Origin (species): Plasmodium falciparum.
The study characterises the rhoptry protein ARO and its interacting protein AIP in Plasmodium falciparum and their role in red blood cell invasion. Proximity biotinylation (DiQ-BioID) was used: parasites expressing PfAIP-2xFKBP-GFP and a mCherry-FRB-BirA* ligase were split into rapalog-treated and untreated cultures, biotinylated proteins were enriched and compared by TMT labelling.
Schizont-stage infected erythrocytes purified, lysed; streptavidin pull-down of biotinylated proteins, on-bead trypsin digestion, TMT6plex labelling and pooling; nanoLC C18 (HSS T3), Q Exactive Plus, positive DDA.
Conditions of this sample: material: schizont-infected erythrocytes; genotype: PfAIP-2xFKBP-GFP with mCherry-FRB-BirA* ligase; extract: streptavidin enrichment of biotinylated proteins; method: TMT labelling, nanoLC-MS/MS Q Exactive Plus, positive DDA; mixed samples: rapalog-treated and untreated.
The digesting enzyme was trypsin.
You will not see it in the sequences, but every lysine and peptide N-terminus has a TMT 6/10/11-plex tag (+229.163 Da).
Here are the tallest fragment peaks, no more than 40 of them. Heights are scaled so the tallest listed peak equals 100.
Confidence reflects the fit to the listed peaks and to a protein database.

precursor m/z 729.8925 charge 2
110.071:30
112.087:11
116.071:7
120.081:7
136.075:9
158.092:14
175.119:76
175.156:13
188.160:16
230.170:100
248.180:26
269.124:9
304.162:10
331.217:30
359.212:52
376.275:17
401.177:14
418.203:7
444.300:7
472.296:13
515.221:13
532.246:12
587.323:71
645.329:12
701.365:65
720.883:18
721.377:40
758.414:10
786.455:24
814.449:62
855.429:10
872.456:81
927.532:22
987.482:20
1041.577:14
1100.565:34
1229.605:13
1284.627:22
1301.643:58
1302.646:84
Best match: ELDNILNNER
Confidence: 0.99
Elemental formula: C58[13C]4H104N17[15N]O22 | Backbone bonds with an ion: 9 of 9 | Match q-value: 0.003 | Organism: Plasmodium falciparum | Order taken from the database: none
Assignments:
110.071:30 ?
112.087:11 immonium R-NH3
116.071:7 ?
120.081:7 ?
136.075:9 ?
158.092:14 y1-NH3
175.119:76 y1
175.156:13 ?
188.160:16 ?
230.170:100 tag ion
248.180:26 ?
269.124:9 ?
304.162:10 y2
331.217:30 a1
359.212:52 b1
376.275:17 ?
401.177:14 y3-NH3
418.203:7 y3
444.300:7 a2
472.296:13 b2
515.221:13 y4-NH3
532.246:12 y4
587.323:71 b3
645.329:12 y5
701.365:65 b4
720.883:18 precursor-H2O^2
721.377:40 precursor-NH3^2
758.414:10 y6
786.455:24 a5
814.449:62 b5
855.429:10 y7-NH3
872.456:81 y7
927.532:22 b6
987.482:20 y8
1041.577:14 b7
1100.565:34 y9
1229.605:13 ?
1284.627:22 ?
1301.643:58 ?
1302.646:84 ?